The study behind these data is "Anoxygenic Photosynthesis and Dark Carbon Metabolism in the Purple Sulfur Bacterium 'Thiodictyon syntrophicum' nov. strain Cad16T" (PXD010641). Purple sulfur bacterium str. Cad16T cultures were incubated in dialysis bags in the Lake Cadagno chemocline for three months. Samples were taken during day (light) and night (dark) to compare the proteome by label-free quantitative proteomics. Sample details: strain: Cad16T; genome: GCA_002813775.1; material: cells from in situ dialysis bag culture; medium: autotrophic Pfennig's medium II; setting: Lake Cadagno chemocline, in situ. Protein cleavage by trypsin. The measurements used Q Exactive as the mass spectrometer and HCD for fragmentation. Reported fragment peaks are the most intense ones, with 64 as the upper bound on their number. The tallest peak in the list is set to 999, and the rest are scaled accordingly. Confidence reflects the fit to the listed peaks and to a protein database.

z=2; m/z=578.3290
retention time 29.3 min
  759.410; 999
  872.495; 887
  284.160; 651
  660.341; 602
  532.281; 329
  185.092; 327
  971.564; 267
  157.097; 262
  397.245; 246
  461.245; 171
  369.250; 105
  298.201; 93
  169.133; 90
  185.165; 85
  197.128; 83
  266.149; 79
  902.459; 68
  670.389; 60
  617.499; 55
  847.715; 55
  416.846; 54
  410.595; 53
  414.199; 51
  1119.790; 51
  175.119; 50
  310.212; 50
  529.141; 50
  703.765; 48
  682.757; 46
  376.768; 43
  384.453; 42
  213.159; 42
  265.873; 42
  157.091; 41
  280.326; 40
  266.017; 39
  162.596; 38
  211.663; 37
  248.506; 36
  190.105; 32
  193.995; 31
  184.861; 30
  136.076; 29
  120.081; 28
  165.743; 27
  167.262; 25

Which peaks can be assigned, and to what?
ion	m/z
y1 +R	175.119
y5	461.245
y6 +A	532.281
y7 +Q	660.341
y8 +V	759.410
y9 +I	872.495
y10 +V	971.564
b2 +SP	185.092
b3 +V	284.160
b4 +I	397.245
b3-H2O	266.149
a2	157.097
a4	369.250
internal PV-CO	169.133
internal VI-CO	185.165
internal PV	197.128
internal VI	213.159
internal PVI	310.212

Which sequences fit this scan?
SPVIVQASAGAR, probability 0.99

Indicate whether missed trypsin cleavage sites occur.
It has none.

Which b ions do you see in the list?
b2, b3 and b4.

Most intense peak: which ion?
The peak at m/z 759.410 belongs to y8, i.e. the last 8 residues (VQASAGAR), charge 1+.

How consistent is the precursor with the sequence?
Theory gives m/z 578.3277; the error is then +2.3 ppm.